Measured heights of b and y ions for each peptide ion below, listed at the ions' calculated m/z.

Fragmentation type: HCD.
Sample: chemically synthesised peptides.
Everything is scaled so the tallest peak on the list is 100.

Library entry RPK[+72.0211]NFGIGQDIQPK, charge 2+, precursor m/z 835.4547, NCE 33
m/z=147.11; rel=23; id=y1
m/z=244.17; rel=100; id=y2
m/z=372.22; rel=5; id=y3
m/z=443.25; rel=4; id=b7(2+)
m/z=485.31; rel=13; id=y4
m/z=568.32; rel=5; id=b4
m/z=593.30; rel=5; id=b10(2+)
m/z=772.41; rel=10; id=b6
m/z=885.49; rel=27; id=b7
m/z=942.52; rel=7; id=b8
m/z=1070.57; rel=7; id=b9
m/z=1185.60; rel=94; id=b10
m/z=1298.69; rel=30; id=b11
m/z=1426.74; rel=78; id=b12

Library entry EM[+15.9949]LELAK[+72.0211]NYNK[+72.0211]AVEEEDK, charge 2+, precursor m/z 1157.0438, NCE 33
m/z=147.11; rel=22; id=y1
m/z=262.14; rel=60; id=y2
m/z=277.09; rel=82; id=b2
m/z=390.17; rel=63; id=b3
m/z=391.18; rel=31; id=y3
m/z=519.21; rel=39; id=b4
m/z=520.22; rel=50; id=y4
m/z=649.27; rel=97; id=y5
m/z=748.34; rel=66; id=y6
m/z=819.37; rel=100; id=y7
m/z=1019.49; rel=35; id=y8
m/z=1133.53; rel=61; id=y9
m/z=1296.60; rel=39; id=y10
m/z=1410.64; rel=73; id=y11
m/z=1610.75; rel=54; id=y12
m/z=1681.79; rel=40; id=y13
m/z=1794.88; rel=20; id=y14

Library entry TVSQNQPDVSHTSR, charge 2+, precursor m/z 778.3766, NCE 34
m/z=175.12; rel=6; id=y1
m/z=201.12; rel=11; id=b2
m/z=262.15; rel=6; id=y2
m/z=500.26; rel=6; id=y4
m/z=530.26; rel=8; id=b5
m/z=587.29; rel=13; id=y5
m/z=686.36; rel=26; id=y6
m/z=898.44; rel=100; id=y8
m/z=1026.50; rel=9; id=y9
m/z=1140.54; rel=19; id=y10
m/z=1355.63; rel=14; id=y12

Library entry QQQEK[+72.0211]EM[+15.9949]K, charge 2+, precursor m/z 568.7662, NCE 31
m/z=147.11; rel=86; id=y1
m/z=257.12; rel=66; id=b2
m/z=294.15; rel=100; id=y2
m/z=312.16; rel=49; id=y4(2+)
m/z=423.19; rel=82; id=y3
m/z=440.71; rel=13; id=y6(2+)
m/z=514.23; rel=31; id=b4
m/z=623.31; rel=61; id=y4
m/z=714.34; rel=8; id=b5
m/z=752.35; rel=64; id=y5
m/z=880.41; rel=58; id=y6
m/z=990.42; rel=10; id=b7

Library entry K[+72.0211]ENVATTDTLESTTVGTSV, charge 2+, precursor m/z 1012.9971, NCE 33
m/z=205.12; rel=100; id=y2
m/z=330.17; rel=84; id=b2
m/z=444.21; rel=100; id=b3
m/z=516.75; rel=16; id=b9(2+)
m/z=543.28; rel=69; id=b4
m/z=614.31; rel=33; id=b5
m/z=681.33; rel=15; id=b12(2+)
m/z=715.36; rel=21; id=b6
m/z=1032.48; rel=24; id=b9

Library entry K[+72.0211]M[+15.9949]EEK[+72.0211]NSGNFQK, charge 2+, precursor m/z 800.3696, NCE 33
m/z=147.11; rel=29; id=y1
m/z=275.17; rel=23; id=y2
m/z=348.16; rel=66; id=b2
m/z=422.24; rel=28; id=y3
m/z=477.20; rel=32; id=b3
m/z=504.22; rel=3; id=b7(2+)
m/z=536.28; rel=12; id=y4
m/z=593.30; rel=32; id=y5
m/z=606.24; rel=30; id=b4
m/z=663.29; rel=6; id=b10(2+)
m/z=680.34; rel=54; id=y6
m/z=794.38; rel=63; id=y7
m/z=806.36; rel=14; id=b5
m/z=920.40; rel=9; id=b6
m/z=994.50; rel=51; id=y8
m/z=1007.43; rel=4; id=b7
m/z=1123.54; rel=35; id=y9
m/z=1178.50; rel=4; id=b9
m/z=1252.58; rel=100; id=y10
m/z=1325.57; rel=4; id=b10
m/z=1399.62; rel=14; id=y11

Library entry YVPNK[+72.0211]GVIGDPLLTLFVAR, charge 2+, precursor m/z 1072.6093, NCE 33
m/z=175.12; rel=14; id=y1
m/z=246.16; rel=4; id=y2
m/z=345.22; rel=3; id=y3
m/z=492.29; rel=5; id=y4
m/z=605.38; rel=4; id=y5
m/z=706.42; rel=8; id=y6
m/z=819.51; rel=5; id=y7
m/z=941.54; rel=12; id=y17(2+)
m/z=1029.65; rel=100; id=y9
m/z=1144.67; rel=8; id=y10
m/z=1201.69; rel=62; id=y11
m/z=1314.78; rel=57; id=y12
m/z=1413.85; rel=10; id=y13
m/z=1470.87; rel=37; id=y14
m/z=1670.98; rel=6; id=y15

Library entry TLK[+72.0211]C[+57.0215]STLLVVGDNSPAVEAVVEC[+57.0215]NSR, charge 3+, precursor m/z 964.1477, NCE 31
m/z=175.12; rel=68; id=y1
m/z=215.14; rel=48; id=b2
m/z=262.15; rel=37; id=y2
m/z=376.19; rel=38; id=y3
m/z=415.26; rel=100; id=b3
m/z=622.85; rel=3; id=b11(2+)
m/z=763.37; rel=49; id=b6
m/z=764.34; rel=6; id=y6
m/z=852.39; rel=10; id=y16(2+)
m/z=864.95; rel=4; id=b16(2+)
m/z=876.45; rel=2; id=b7
m/z=1088.60; rel=17; id=b9
m/z=1162.55; rel=2; id=y10
m/z=1244.69; rel=8; id=b11
m/z=1338.65; rel=3; id=y24(2+)
m/z=1560.79; rel=24; id=b14

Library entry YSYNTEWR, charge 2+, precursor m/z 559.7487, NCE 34
m/z=175.12; rel=47; id=y1
m/z=251.10; rel=27; id=b2
m/z=361.20; rel=48; id=y2
m/z=490.24; rel=13; id=y3
m/z=591.29; rel=35; id=y4
m/z=705.33; rel=64; id=y5
m/z=868.39; rel=100; id=y6
m/z=955.43; rel=97; id=y7

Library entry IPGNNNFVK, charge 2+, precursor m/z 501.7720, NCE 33
m/z=147.11; rel=23; id=y1
m/z=211.14; rel=3; id=b2
m/z=246.18; rel=5; id=y2
m/z=254.15; rel=1; id=y4(2+)
m/z=311.17; rel=1; id=y5(2+)
m/z=393.25; rel=3; id=y3
m/z=445.23; rel=100; id=y8(2+)
m/z=507.29; rel=3; id=y4
m/z=610.29; rel=4; id=b6
m/z=621.34; rel=5; id=y5
m/z=735.38; rel=12; id=y6
m/z=757.36; rel=3; id=b7
m/z=792.40; rel=48; id=y7
m/z=889.45; rel=31; id=y8

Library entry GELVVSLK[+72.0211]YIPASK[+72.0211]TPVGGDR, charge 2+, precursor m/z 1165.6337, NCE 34
m/z=175.12; rel=11; id=y1
m/z=187.07; rel=33; id=b2
m/z=300.16; rel=4; id=b3
m/z=399.22; rel=100; id=b4
m/z=498.29; rel=80; id=b5
m/z=585.32; rel=7; id=b6
m/z=698.41; rel=7; id=b7
m/z=898.52; rel=7; id=b8
m/z=988.51; rel=4; id=y9
m/z=1059.54; rel=16; id=y10

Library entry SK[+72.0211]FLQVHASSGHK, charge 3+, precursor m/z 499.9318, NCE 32
m/z=147.11; rel=55; id=y1
m/z=284.17; rel=1; id=y2
m/z=288.16; rel=97; id=b2
m/z=362.18; rel=31; id=y7(2+)
m/z=411.71; rel=10; id=y8(2+)
m/z=428.23; rel=26; id=y4
m/z=435.22; rel=43; id=b3
m/z=456.75; rel=1; id=b7(2+)
m/z=475.74; rel=17; id=y9(2+)
m/z=492.27; rel=7; id=b8(2+)
m/z=515.26; rel=28; id=y5
m/z=532.29; rel=46; id=y10(2+)
m/z=586.29; rel=44; id=y6
m/z=605.82; rel=100; id=y11(2+)
m/z=676.37; rel=1; id=b5
m/z=705.88; rel=5; id=y12(2+)
m/z=723.35; rel=34; id=y7
m/z=775.43; rel=2; id=b6
m/z=822.42; rel=27; id=y8
m/z=950.48; rel=25; id=y9
m/z=1063.56; rel=2; id=y10
m/z=1070.56; rel=3; id=b9
m/z=1214.62; rel=4; id=b11

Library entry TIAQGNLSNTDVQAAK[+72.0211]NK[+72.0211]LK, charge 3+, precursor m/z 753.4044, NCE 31
m/z=147.11; rel=41; id=y1
m/z=215.14; rel=84; id=b2
m/z=260.20; rel=13; id=y2
m/z=286.18; rel=19; id=b3
m/z=387.74; rel=4; id=y5(2+)
m/z=414.23; rel=15; id=b4
m/z=423.26; rel=20; id=y6(2+)
m/z=458.78; rel=9; id=y7(2+)
m/z=460.31; rel=21; id=y3
m/z=471.26; rel=3; id=b5
m/z=522.81; rel=1; id=y8(2+)
m/z=572.34; rel=1; id=y9(2+)
m/z=574.36; rel=48; id=y4
m/z=585.30; rel=14; id=b6
m/z=680.38; rel=15; id=y11(2+)
m/z=698.38; rel=25; id=b7
m/z=774.47; rel=44; id=y5
m/z=785.42; rel=11; id=b8
m/z=837.46; rel=2; id=y14(2+)
m/z=845.51; rel=76; id=y6
m/z=899.46; rel=6; id=b9
m/z=916.55; rel=100; id=y7
m/z=987.02; rel=3; id=y17(2+)
m/z=1000.01; rel=4; id=b18(2+)
m/z=1000.51; rel=11; id=b10
m/z=1044.60; rel=51; id=y8
m/z=1115.53; rel=24; id=b11
m/z=1143.67; rel=11; id=y9
m/z=1214.60; rel=4; id=b12
m/z=1258.70; rel=8; id=y10
m/z=1342.66; rel=2; id=b13
m/z=1359.75; rel=2; id=y11
m/z=1473.79; rel=3; id=y12
m/z=1560.82; rel=1; id=y13